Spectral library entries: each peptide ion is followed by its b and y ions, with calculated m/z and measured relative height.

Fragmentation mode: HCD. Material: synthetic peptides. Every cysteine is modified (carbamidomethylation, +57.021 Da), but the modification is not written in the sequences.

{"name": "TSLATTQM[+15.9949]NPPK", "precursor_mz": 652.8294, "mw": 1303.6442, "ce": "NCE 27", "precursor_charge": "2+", "peak_list": [[147.113, 15, "y1"], [189.087, 34, "b2"], [244.166, 23, "y2"], [302.171, 38, "b3"], [341.218, 78, "y3"], [373.208, 39, "b4"], [466.729, 10, "y8++"], [502.247, 25, "y9++"], [558.790, 37, "y10++"], [602.297, 26, "y5"], [602.306, 26, "y11++"], [730.355, 34, "y6"], [831.403, 64, "y7"], [932.451, 100, "y8"], [964.440, 14, "b9"], [1003.488, 75, "y9"], [1116.572, 23, "y10"]]}

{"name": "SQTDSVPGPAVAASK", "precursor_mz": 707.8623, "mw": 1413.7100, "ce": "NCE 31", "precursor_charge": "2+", "peak_list": [[147.113, 4, "y1"], [216.098, 18, "b2"], [234.145, 3, "y2"], [305.182, 2, "y3"], [317.146, 4, "b3"], [376.219, 6, "y4"], [399.229, 2, "y9++"], [432.173, 5, "b4"], [475.287, 1, "y5"], [519.205, 5, "b5"], [618.273, 3, "b6"], [643.377, 2, "y7"], [700.399, 3, "y8"], [797.452, 100, "y9"], [896.520, 4, "y10"], [983.552, 4, "y11"], [1098.579, 5, "y12"], [1199.627, 8, "y13"]]}

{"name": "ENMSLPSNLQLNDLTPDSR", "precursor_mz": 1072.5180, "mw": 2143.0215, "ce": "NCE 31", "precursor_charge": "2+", "peak_list": [[175.119, 8, "y1"], [244.093, 32, "b2"], [262.151, 59, "y2"], [375.133, 12, "b3"], [377.178, 3, "y3"], [462.165, 8, "b4"], [474.231, 52, "y4"], [575.278, 22, "y5"], [636.333, 4, "y11++"], [688.362, 23, "y6"], [785.397, 13, "y14++"], [917.432, 25, "y8"], [1030.516, 20, "y9"], [1158.575, 18, "y10"], [1271.659, 9, "y11"], [1341.647, 24, "b12"], [1385.702, 4, "y12"], [1456.674, 3, "b13"], [1472.734, 5, "y13"], [1569.787, 100, "y14"], [1682.871, 4, "y15"], [1900.943, 10, "y17"]]}

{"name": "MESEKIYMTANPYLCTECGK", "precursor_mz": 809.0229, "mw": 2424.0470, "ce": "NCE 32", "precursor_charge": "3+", "peak_list": [[147.113, 15, "y1"], [204.134, 12, "y2"], [261.090, 44, "b2"], [364.165, 46, "y3"], [477.165, 12, "b4"], [493.208, 19, "y4"], [564.247, 67, "y9++"], [594.255, 43, "y5"], [605.260, 11, "b5"], [649.791, 12, "b11++"], [718.344, 22, "b6"], [754.286, 93, "y6"], [867.370, 100, "y7"], [881.407, 31, "b7"], [1012.448, 19, "b8"], [1030.433, 39, "y8"], [1031.452, 18, "b17++"], [1113.495, 13, "b9"], [1127.486, 92, "y9"], [1241.529, 12, "y10"], [1298.576, 18, "b11"]]}

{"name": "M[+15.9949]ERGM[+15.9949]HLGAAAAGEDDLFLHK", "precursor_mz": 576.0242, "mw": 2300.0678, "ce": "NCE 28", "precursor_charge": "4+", "peak_list": [[147.113, 24, "y1"], [284.172, 27, "y2"], [329.208, 14, "y5++"], [386.721, 16, "y6++"], [387.655, 48, "b6++"], [397.256, 22, "y3"], [472.707, 16, "b8++"], [508.226, 31, "b9++"], [537.267, 24, "y9++"], [543.745, 56, "b10++"], [544.324, 53, "y4"], [572.785, 13, "y10++"], [579.263, 100, "b11++"], [608.304, 12, "y11++"], [614.782, 69, "b12++"], [643.292, 57, "b13++"], [657.408, 23, "y5"], [679.341, 6, "y13++"], [707.852, 59, "y14++"], [764.394, 19, "y15++"], [765.327, 19, "b15++"], [772.435, 22, "y6"], [774.302, 18, "b6"], [822.841, 49, "b16++"], [879.383, 12, "b17++"], [887.462, 35, "y7"], [1073.526, 20, "y9"], [1144.563, 8, "y10"]]}

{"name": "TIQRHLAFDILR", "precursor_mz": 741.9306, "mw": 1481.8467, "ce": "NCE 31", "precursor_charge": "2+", "peak_list": [[175.119, 51, "y1"], [215.139, 5, "b2"], [288.203, 5, "y2"], [343.198, 3, "b3"], [375.224, 2, "b6++"], [401.287, 100, "y3"], [410.743, 4, "b7++"], [484.277, 1, "b8++"], [492.785, 4, "y8++"], [499.299, 21, "b4"], [516.314, 5, "y4"], [541.791, 44, "b9++"], [570.835, 5, "y9++"], [598.333, 13, "b10++"], [634.865, 4, "y10++"], [636.358, 5, "b5"], [654.875, 6, "b11++"], [663.382, 5, "y5"], [691.407, 3, "y11++"], [734.420, 19, "y6"], [749.442, 6, "b6"], [820.479, 4, "b7"], [847.504, 12, "y7"], [967.547, 5, "b8"], [984.562, 33, "y8"], [1082.574, 68, "b9"], [1195.658, 7, "b10"], [1308.742, 15, "b11"]]}

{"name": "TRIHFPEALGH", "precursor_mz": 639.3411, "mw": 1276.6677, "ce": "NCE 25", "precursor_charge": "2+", "peak_list": [[156.077, 100, "y1"], [213.098, 47, "y2"], [326.182, 14, "y3"], [508.299, 11, "b4"], [561.806, 14, "b10++"], [623.315, 35, "y6"], [655.367, 38, "b5"], [770.383, 12, "y7"], [881.463, 16, "b7"], [952.500, 13, "b8"], [1065.584, 55, "b9"], [1122.605, 77, "b10"]]}

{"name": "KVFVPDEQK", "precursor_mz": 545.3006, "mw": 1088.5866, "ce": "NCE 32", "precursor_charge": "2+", "peak_list": [[147.113, 8, "y1"], [228.171, 12, "b2"], [275.171, 13, "y2"], [308.650, 1, "y5++"], [343.697, 1, "b6++"], [375.239, 5, "b3"], [404.214, 10, "y3"], [408.219, 1, "b7++"], [474.307, 13, "b4"], [519.241, 3, "y4"], [571.360, 1, "b5"], [616.294, 100, "y5"], [686.387, 3, "b6"], [715.362, 14, "y6"], [815.430, 3, "b7"], [862.430, 39, "y7"], [943.488, 1, "b8"], [961.499, 14, "y8"]]}

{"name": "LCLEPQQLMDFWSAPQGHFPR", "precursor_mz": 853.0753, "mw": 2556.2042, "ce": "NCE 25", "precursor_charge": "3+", "peak_list": [[175.119, 3, "y1"], [272.172, 3, "y2"], [274.122, 42, "b2"], [387.206, 13, "b3"], [419.240, 2, "y3"], [419.720, 5, "y7++"], [516.249, 21, "b4"], [613.320, 3, "y5"], [665.328, 2, "y11++"], [722.841, 3, "y12++"], [788.362, 3, "y13++"], [838.432, 16, "y7"], [844.904, 5, "y14++"], [869.419, 3, "b7"], [908.933, 5, "y15++"], [909.469, 5, "y8"], [996.501, 8, "y9"], [1021.489, 100, "y17++"], [1086.010, 18, "y18++"], [1142.552, 27, "y19++"], [1182.580, 3, "y10"], [1329.649, 2, "y11"]]}

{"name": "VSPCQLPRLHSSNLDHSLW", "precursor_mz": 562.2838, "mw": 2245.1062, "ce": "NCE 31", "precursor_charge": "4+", "peak_list": [[187.108, 71, "b2"], [205.097, 50, "y1"], [318.181, 17, "y2"], [405.213, 2, "y3"], [542.272, 10, "y4"], [654.992, 10, "y16+++"], [657.299, 4, "y5"], [681.346, 23, "b18+++"], [687.343, 100, "y17+++"], [716.353, 25, "y18+++"], [770.383, 7, "y6"], [781.397, 21, "y13++"], [837.939, 11, "y14++"], [901.968, 16, "y15++"], [971.458, 4, "y8"], [981.984, 17, "y16++"], [1058.490, 4, "y9"]]}

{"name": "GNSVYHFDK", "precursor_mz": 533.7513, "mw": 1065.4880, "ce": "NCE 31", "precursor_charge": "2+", "peak_list": [[147.113, 41, "y1"], [172.072, 44, "b2"], [259.104, 37, "b3"], [262.140, 18, "y2"], [355.169, 12, "y5++"], [358.172, 6, "b4"], [409.208, 43, "y3"], [448.219, 38, "y7++"], [505.241, 11, "y8++"], [546.267, 48, "y4"], [658.294, 6, "b6"], [709.330, 100, "y5"], [805.363, 5, "b7"], [808.399, 36, "y6"], [895.431, 49, "y7"], [920.390, 10, "b8"]]}

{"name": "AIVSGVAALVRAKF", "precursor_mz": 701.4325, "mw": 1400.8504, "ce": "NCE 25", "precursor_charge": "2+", "peak_list": [[166.086, 19, "y1"], [185.128, 55, "b2"], [284.197, 35, "b3"], [294.181, 9, "y2"], [365.218, 9, "y3"], [371.229, 16, "b4"], [428.250, 29, "b5"], [516.322, 12, "y10++"], [519.327, 5, "b11++"], [521.319, 30, "y4"], [527.319, 36, "b6"], [554.846, 4, "b12++"], [559.838, 43, "y11++"], [598.356, 24, "b7"], [609.372, 100, "y12++"], [618.893, 19, "b13++"], [620.388, 26, "y5"], [665.914, 9, "y13++"], [669.393, 22, "b8"], [733.472, 31, "y6"], [782.477, 15, "b9"], [804.509, 46, "y7"], [875.546, 90, "y8"], [881.545, 5, "b10"], [974.615, 17, "y9"], [1031.636, 37, "y10"], [1037.647, 11, "b11"], [1108.684, 18, "b12"], [1118.668, 62, "y11"], [1217.736, 23, "y12"]]}

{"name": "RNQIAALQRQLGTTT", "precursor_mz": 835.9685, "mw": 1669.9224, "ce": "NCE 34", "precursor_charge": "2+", "peak_list": [[120.066, 7, "y1"], [221.113, 36, "y2"], [271.151, 27, "b2"], [322.161, 5, "y3"], [384.230, 9, "b7++"], [399.210, 24, "b3"], [492.266, 9, "y5"], [509.288, 17, "y9++"], [512.294, 46, "b4"], [526.310, 89, "b9++"], [580.325, 5, "y11++"], [583.331, 55, "b5"], [590.339, 26, "b10++"], [620.325, 6, "y6"], [646.881, 13, "b11++"], [654.368, 72, "b6"], [675.392, 16, "b12++"], [725.916, 17, "b13++"], [767.452, 100, "b7"], [776.426, 61, "y7"], [776.439, 61, "b14++"], [895.511, 61, "b8"], [904.485, 17, "y8"], [1017.569, 29, "y9"], [1051.612, 5, "b9"], [1088.606, 28, "y10"], [1159.643, 48, "y11"], [1272.727, 28, "y12"], [1400.786, 26, "y13"], [1514.828, 45, "y14"]]}

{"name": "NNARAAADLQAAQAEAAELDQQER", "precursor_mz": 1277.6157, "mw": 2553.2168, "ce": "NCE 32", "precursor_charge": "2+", "peak_list": [[175.119, 23, "y1"], [456.231, 9, "b4"], [560.279, 96, "y4"], [669.343, 6, "b7"], [675.306, 6, "y5"], [784.370, 100, "b8"], [788.390, 19, "y6"], [897.454, 8, "b9"], [1025.512, 8, "b10"], [1059.506, 23, "y9"], [1163.573, 6, "y22++"], [1259.586, 11, "y11"], [1295.645, 7, "b13"], [1458.682, 11, "y13"], [1495.725, 17, "b15"], [1529.719, 10, "y14"], [1766.842, 7, "b18"], [1770.862, 46, "y16"], [1994.953, 18, "b20"]]}